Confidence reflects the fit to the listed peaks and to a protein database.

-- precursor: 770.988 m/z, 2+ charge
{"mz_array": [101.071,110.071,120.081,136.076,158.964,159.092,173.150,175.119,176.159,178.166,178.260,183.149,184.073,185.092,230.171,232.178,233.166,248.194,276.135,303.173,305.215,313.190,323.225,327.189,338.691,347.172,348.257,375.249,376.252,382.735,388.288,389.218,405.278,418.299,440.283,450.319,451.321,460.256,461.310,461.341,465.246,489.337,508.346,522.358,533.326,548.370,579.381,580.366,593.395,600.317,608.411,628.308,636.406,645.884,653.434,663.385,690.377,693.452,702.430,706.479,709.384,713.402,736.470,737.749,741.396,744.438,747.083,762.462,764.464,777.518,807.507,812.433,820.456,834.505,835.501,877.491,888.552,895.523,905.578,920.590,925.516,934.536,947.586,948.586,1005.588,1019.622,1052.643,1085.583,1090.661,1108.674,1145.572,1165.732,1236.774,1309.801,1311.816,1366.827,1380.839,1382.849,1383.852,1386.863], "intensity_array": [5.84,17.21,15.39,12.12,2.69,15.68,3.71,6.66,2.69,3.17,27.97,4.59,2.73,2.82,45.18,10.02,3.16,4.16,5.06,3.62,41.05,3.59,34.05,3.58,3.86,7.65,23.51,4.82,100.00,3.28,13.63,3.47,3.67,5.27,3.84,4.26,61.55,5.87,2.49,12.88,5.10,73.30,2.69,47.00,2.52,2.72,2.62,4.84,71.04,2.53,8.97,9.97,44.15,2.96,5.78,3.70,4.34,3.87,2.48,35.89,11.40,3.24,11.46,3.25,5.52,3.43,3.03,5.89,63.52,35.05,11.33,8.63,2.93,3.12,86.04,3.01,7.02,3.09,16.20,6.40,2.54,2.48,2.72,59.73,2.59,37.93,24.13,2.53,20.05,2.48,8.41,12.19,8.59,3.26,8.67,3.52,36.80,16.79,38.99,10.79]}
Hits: {"[TMTpro]-AIFQAIAAK[TMTpro]": "99%"}
Backbone bonds with an ion: 8 of 8 | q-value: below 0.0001 | Organism: Mus musculus | Residues the ladder does not order: none
Ion assignments: y(1) (451.321), y(2) (522.358), y(3) (593.395), y(4) (706.479), y(5) (777.518), y(6) (905.578), y(7) (1052.643), y(8) (1165.732), b(1) (376.252), b(2) (489.337), b(3) (636.406), b(4) (764.464), b(5) (835.501), b(6) (948.586), b(7) (1019.622), b(8) (1090.661), y(6)-NH3 (888.552), a(1) (348.257), a(2) (461.341), a(3) (608.411), a(4) (736.470), a(5) (807.507), a(6) (920.590), int FQ (276.135), int QAI (313.190), int FQA (347.172), int IFQ (389.218), int IFQA (460.256), immonium Q (101.071), immonium F (120.081), cleaved tag (305.215)

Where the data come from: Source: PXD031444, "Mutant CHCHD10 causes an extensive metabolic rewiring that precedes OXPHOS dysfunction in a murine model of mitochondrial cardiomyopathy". The sample was obtained from Mus musculus. Sample conditions: material: heart. Peptides were generated by digestion with trypsin. Instrument = Orbitrap Fusion Lumos; fragmentation = HCD.